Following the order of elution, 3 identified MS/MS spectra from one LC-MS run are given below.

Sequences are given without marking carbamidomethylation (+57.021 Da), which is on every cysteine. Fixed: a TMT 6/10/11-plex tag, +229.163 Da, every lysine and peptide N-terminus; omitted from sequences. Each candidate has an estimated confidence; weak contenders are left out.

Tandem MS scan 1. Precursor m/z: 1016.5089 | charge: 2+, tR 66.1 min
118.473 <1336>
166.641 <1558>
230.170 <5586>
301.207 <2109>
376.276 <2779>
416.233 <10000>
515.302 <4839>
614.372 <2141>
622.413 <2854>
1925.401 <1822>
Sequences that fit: {"ADVVMSMDSEDFVK via the M+1 peak": "90%"}
What each peak is:
118.473 <1336> = ?
166.641 <1558> = ?
230.170 <5586> = intact tag
301.207 <2109> = b1
376.276 <2779> = y1
416.233 <10000> = b2
515.302 <4839> = b3
614.372 <2141> = b4
622.413 <2854> = y3
1925.401 <1822> = ?

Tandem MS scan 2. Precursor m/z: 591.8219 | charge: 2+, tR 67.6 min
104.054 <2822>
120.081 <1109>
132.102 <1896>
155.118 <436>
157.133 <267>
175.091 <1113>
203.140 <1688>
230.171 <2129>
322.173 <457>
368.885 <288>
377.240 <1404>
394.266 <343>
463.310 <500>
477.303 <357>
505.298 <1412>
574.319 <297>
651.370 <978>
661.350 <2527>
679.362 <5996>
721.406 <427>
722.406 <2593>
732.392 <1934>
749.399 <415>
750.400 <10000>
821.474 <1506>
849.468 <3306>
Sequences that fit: {"FQSSAVMAL": "99%"}
What each peak is:
104.054 <2822> = immonium M
120.081 <1109> = immonium F
132.102 <1896> = y1
155.118 <436> = ?
157.133 <267> = ?
175.091 <1113> = ?
203.140 <1688> = y2
230.171 <2129> = intact tag
322.173 <457> = ?
368.885 <288> = ?
377.240 <1404> = b1
394.266 <343> = ?
463.310 <500> = ?
477.303 <357> = a2
505.298 <1412> = b2
574.319 <297> = b3-H2O
651.370 <978> = a4
661.350 <2527> = b4-H2O
679.362 <5996> = b4
721.406 <427> = ?
722.406 <2593> = a5
732.392 <1934> = b5-H2O
749.399 <415> = ?
750.400 <10000> = b5
821.474 <1506> = a6
849.468 <3306> = b6

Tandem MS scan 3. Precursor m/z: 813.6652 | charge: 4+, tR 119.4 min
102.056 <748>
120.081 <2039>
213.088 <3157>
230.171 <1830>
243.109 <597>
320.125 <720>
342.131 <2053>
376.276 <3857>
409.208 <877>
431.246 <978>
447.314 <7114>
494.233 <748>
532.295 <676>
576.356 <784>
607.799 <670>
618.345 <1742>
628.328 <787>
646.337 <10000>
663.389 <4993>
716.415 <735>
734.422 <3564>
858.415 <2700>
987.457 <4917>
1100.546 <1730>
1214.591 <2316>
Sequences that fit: {"SNTNPDELGGLANQLTTEFGDLASEAK via the M+1 peak": "85%", "anything else": "15%"}
What each peak is:
102.056 <748> = immonium E
120.081 <2039> = immonium F
213.088 <3157> = internal PD
230.171 <1830> = intact tag
243.109 <597> = internal NQ
320.125 <720> = internal FGD
342.131 <2053> = internal PDE
376.276 <3857> = y1
409.208 <877> = ?
431.246 <978> = b2
447.314 <7114> = y2
494.233 <748> = ?
532.295 <676> = b3
576.356 <784> = y3
607.799 <670> = ?
618.345 <1742> = a4
628.328 <787> = b4-H2O
646.337 <10000> = b4
663.389 <4993> = y4
716.415 <735> = y5-H2O
734.422 <3564> = y5
858.415 <2700> = b6
987.457 <4917> = b7
1100.546 <1730> = b8
1214.591 <2316> = b10

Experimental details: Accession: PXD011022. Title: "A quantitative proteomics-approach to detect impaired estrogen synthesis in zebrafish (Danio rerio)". Sample species: Danio rerio. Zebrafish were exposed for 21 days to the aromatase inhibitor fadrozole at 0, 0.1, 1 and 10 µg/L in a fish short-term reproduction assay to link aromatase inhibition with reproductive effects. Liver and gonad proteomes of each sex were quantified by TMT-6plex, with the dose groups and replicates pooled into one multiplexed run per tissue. Experimental condition: material: testis; time: 21 days exposure. The proteins had been digested by trypsin. The measurements were made on Q Exactive.